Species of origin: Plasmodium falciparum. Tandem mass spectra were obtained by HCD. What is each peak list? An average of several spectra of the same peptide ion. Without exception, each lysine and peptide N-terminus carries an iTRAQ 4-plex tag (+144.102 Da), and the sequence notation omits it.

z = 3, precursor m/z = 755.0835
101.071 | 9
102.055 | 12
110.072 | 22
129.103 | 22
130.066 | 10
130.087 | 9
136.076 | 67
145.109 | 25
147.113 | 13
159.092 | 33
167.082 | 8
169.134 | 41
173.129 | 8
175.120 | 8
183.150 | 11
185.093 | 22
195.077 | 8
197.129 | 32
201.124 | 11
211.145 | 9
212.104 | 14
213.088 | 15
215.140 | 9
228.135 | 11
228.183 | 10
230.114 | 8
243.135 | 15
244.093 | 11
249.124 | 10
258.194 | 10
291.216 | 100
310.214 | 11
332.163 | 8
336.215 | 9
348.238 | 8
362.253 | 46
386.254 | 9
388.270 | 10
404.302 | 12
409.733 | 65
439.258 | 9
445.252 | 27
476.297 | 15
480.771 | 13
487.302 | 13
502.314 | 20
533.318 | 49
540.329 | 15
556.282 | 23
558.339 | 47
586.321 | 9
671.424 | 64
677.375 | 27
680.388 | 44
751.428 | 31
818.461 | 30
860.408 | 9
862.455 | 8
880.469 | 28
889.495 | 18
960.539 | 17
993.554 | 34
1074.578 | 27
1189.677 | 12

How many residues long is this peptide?
Residue count: 19.

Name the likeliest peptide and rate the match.
IQTAIM(+15.99)AANPVLEAFGNAK
Probability correct: 99%

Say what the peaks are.
- 101.071: immonium Q
- 102.055: immonium E
- 145.109: intact tag
- 169.134: internal PV-CO
- 197.129: internal PV
- 212.104: internal NP
- 215.140: internal LE-CO
- 230.114: internal QT
- 243.135: internal LE
- 258.194: b1
- 291.216: y1
- 310.214: internal PVL
- 332.163: internal AIM(+15.99)
- 362.253: y2
- 386.254: b2
- 439.258: internal PVLE
- 476.297: y3
- 487.302: b3
- 533.318: y4
- 540.329: b4-H2O
- 558.339: b4
- 671.424: b5
- 680.388: y5
- 751.428: y6
- 818.461: b6
- 862.455: y7-H2O
- 880.469: y7
- 889.495: b7
- 960.539: b8
- 993.554: y8
- 1074.578: b9
- 1189.677: y10

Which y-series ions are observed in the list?
y1, y2, y3, y4, y5, y6, y7, y8 and y10.